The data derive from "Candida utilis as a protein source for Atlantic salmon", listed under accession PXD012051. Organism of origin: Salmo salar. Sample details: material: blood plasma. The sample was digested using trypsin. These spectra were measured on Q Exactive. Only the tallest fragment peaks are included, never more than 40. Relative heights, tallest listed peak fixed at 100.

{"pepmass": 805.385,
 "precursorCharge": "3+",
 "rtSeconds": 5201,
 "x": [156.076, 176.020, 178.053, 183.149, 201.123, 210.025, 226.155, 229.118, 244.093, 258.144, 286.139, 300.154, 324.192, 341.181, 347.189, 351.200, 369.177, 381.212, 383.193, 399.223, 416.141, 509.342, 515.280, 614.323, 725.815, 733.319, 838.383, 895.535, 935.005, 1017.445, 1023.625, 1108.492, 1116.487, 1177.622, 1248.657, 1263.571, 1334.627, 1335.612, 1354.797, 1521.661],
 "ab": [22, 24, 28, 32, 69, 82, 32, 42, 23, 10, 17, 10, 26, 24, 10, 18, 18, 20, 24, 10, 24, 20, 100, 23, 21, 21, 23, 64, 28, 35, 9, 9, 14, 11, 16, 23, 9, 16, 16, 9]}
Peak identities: y1 = 156.076 | a2 = 201.123 | b2 = 229.118 | internal-GVE = 286.139 | internal-IDA = 300.154 | b3-H2O = 324.192 | b4-H2O = 381.212 | internal-VEGP = 383.193 | b4 = 399.223 | y5 = 614.323 | y8 = 1017.445 | y9 = 1116.487 | y10 = 1263.571 | y11 = 1334.627
First choice: EVLGVEGPIDAAFVC[Carbamidomethyl]QDHHIAH
ID confidence: probable
Matched intensity: 33%
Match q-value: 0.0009